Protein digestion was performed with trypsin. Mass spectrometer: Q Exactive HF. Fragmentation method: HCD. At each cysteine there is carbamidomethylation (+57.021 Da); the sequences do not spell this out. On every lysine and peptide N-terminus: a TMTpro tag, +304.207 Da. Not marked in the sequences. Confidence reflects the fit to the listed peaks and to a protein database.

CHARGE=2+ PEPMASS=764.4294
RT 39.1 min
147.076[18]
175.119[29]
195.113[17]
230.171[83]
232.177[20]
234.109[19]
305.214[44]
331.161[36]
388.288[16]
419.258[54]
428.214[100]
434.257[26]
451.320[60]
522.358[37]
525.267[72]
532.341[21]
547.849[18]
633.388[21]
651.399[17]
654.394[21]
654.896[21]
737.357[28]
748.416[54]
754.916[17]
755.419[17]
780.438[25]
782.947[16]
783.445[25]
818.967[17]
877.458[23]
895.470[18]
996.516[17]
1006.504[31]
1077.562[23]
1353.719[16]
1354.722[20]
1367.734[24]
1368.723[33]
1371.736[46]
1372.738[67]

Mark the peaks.
- y1 +K, 451.320
- y2 +A, 522.358
- y3 +E, 651.399
- y4 +E, 780.438
- y5 +D, 895.470
- y6 +T, 996.516
- b1 +N, 419.258
- b2 +L, 532.341
- b3 +T, 633.388
- b4 +D, 748.416
- b5 +E, 877.458
- b6 +E, 1006.504
- precursor-H2O(2+), 755.419
- tag ion, 305.214

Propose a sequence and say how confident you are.
NLTDEEAK
Confidence in the match: 99%

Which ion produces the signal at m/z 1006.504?
The peak at m/z 1006.504 is assigned to b6, which represents the first 6 residues (NLTDEE), charge 1+.

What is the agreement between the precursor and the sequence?
The theoretical m/z is 764.4291, which gives an error of +0.3 ppm.

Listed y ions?
y1, y2, y3, y4, y5 and y6.

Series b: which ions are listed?
b1, b2, b3, b4, b5 and b6.